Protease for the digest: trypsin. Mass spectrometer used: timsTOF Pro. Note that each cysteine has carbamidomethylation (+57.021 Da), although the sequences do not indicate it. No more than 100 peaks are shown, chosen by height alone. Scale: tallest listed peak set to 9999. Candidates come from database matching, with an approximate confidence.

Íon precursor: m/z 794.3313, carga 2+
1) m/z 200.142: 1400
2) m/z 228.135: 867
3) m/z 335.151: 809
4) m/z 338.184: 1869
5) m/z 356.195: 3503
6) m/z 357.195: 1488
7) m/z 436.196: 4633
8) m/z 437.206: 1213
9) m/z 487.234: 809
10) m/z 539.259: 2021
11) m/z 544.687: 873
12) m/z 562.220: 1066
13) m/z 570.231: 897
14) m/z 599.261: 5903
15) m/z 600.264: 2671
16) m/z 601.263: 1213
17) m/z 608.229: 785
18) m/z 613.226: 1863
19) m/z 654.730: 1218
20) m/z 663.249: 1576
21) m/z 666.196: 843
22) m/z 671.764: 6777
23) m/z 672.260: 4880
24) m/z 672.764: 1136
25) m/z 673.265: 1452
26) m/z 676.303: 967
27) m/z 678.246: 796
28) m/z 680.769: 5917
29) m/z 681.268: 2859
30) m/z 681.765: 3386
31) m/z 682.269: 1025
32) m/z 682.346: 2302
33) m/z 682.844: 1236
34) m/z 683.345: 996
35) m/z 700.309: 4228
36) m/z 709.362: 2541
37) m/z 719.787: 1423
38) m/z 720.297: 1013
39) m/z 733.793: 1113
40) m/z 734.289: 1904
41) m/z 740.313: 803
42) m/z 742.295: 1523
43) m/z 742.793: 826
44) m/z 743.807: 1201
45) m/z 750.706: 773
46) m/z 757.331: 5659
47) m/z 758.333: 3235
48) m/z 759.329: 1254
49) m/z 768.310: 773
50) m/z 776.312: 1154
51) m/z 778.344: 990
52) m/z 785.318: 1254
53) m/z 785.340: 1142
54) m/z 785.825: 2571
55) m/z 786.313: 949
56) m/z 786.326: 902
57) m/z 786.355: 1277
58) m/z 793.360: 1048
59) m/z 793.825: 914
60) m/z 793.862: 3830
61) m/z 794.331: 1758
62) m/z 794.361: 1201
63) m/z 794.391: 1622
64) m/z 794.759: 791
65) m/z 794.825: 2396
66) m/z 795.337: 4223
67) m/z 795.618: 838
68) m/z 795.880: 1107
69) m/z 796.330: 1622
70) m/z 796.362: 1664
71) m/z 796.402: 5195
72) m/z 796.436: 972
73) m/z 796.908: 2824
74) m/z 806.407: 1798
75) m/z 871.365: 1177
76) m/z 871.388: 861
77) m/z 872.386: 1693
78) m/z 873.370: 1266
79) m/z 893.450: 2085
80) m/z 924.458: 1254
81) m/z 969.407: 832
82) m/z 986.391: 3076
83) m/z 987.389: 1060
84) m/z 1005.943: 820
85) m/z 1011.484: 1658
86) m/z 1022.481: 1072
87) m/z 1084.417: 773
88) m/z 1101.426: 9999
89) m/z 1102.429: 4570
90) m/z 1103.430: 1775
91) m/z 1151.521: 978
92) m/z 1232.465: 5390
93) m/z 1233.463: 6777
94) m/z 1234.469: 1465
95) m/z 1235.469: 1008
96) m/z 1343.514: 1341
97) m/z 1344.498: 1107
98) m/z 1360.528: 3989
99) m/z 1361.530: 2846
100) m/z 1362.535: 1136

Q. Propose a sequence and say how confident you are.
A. NIQMDDNGTYTCR
Posterior probability: 99%

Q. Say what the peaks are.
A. y2 +CR = 335.151 | y3 +T = 436.196 | y4 +Y = 599.261 | y5 +T = 700.309 | y6 +G = 757.331 | y7 +N = 871.365 | y8 +D = 986.391 | y9 +D = 1101.426 | y10 +M = 1232.465 | y11 +Q = 1360.528 | y11^2 = 680.769 | b2 +NI = 228.135 | b3 +Q = 356.195 | b4 +M = 487.234 | y6-17 = 740.313 | y9-17 = 1084.417 | y10-17^2 = 608.229 | y11-17 = 1343.514 | y11-18^2 = 671.764 | b3-18 = 338.184 | a2 = 200.142 | precursor-18^2 = 785.318 | precursor-17^2 = 785.825 | precursor^2 = 794.331 | b3 13C = 357.195 | y4 13C = 600.264 | y4 13C2 = 601.263 | y11-18^2 13C = 672.260 | y11-18^2 13C2 = 672.764 | y11-18^2 13C3 = 673.265 | y11^2 13C = 681.268 | y11^2 13C2 = 681.765 | y11^2 13C3 = 682.269 | y6 13C = 758.333 | precursor-17^2 13C = 786.326 | y8 13C = 987.389 | y9 13C = 1102.429 | y9 13C2 = 1103.430 | y10 13C = 1233.463 | y10 13C2 = 1234.469 | y10 13C3 = 1235.469 | y11 13C = 1361.530 | y11 13C2 = 1362.535

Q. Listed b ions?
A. b2, b3 and b4.